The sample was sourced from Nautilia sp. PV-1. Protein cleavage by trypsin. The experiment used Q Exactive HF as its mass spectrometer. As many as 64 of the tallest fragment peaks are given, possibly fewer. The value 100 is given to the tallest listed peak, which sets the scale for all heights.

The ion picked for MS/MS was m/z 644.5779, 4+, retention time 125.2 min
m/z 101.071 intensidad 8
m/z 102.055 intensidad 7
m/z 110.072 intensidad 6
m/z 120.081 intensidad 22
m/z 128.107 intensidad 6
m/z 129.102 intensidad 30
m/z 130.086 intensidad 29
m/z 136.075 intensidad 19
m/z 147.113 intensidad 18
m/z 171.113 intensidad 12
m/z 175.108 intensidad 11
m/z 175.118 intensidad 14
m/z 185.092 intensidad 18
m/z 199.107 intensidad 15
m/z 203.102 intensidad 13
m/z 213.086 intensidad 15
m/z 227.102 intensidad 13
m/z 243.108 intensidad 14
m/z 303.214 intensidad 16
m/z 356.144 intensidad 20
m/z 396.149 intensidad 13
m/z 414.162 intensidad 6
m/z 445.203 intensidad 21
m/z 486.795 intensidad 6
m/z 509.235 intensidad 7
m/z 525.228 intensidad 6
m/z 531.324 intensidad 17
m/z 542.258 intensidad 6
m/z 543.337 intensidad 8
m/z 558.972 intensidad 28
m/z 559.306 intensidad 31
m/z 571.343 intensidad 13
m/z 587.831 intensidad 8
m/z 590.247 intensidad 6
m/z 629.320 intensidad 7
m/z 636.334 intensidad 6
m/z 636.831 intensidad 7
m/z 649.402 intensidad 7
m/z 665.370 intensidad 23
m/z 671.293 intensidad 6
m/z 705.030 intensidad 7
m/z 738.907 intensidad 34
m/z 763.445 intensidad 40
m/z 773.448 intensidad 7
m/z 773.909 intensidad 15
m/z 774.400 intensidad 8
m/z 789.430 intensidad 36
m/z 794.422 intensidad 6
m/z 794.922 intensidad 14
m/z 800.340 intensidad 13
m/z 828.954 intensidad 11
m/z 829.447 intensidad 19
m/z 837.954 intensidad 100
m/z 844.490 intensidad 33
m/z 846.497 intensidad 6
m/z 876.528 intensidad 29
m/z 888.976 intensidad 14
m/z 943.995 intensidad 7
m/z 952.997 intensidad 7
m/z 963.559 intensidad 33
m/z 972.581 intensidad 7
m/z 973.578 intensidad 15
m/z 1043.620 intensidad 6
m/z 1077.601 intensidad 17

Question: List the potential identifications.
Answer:
- TTQNPEETPTFDEIKAELIDRK	99%

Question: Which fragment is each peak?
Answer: imm(Q) at 101.071, imm(E) at 102.055, imm(F) at 120.081, y1-H2O at 129.102, y1-NH3 at 130.086, y1 at 147.113, internal TP-CO at 171.113, a2 at 175.108, b2-H2O at 185.092, internal TP at 199.107, b2 at 203.102, internal PE at 227.102, internal QN at 243.108, y2 at 303.214, internal PEE at 356.144, b4 at 445.203, y8^2+ at 486.795, b5-NH3 at 525.228, y4 at 531.324, b5 at 542.258, y9^2+ at 543.337, y14^3+ at 558.972, y14^3+ isotope at 559.306, internal PTFDE at 590.247, y11^2+ at 665.370, b6 at 671.293, y12^2+ at 738.907, y6 at 773.448, y13^2+ at 789.430, b7 at 800.340, y14-H2O^2+ at 828.954, y14-NH3^2+ at 829.447, y14^2+ at 837.954, y7 at 844.490, y16-H2O^2+ at 943.995, y16^2+ at 952.997, y8 at 972.581
Probable co-eluting peptide: DPNSLNTFILR, 2+, precursor 645.35. Ions: y1 at 175.118, b2 at 213.086, b4 at 414.162, y5 at 649.402, y6 at 763.445, y7 at 876.528, y8 at 963.559, y9 at 1077.601